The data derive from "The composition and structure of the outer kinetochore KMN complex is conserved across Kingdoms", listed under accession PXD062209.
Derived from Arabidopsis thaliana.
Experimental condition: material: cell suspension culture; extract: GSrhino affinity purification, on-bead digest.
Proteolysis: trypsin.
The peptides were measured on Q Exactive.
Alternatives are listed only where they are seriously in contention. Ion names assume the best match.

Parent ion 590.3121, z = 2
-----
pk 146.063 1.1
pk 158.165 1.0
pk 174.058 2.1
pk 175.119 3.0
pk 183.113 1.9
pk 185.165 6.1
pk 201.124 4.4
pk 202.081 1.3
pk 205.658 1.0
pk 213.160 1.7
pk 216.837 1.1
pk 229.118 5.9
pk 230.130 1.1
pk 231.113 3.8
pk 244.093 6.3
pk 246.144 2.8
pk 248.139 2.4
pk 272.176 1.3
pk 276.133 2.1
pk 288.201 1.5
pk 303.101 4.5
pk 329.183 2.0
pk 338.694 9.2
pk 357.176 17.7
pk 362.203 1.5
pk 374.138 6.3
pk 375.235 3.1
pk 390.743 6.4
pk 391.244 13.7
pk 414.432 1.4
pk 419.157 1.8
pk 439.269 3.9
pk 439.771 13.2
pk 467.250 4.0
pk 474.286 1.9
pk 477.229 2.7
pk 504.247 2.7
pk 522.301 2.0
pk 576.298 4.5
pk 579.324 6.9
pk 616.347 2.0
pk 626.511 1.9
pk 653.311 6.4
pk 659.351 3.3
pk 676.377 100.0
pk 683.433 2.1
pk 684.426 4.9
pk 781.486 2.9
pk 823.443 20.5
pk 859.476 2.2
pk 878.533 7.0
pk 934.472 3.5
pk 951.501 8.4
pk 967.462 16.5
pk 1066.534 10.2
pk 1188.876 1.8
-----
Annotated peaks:
175.12 → y1
201.12 → a2
229.12 → b2
244.09 → internal-DQ
248.14 → internal-QF-CO
276.13 → internal-QF
288.20 → y2
329.18 → a3
338.69 → y6²⁺
357.18 → b3
375.24 → y3
467.25 → y8-H2O²⁺
504.25 → b4
522.30 → y4
579.32 → y5
659.35 → y6-NH3
676.38 → y6
823.44 → y7
934.47 → y8-NH3
951.50 → y8
1066.53 → y9
First choice: LDQFPGFSIR, probability 99%
Monoisotopic mass: 1178.6084 Da
Intensity explained: 62%
Backbone bonds with an ion: 9 of 9
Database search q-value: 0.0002
Measured neutral mass: 1178.610 Da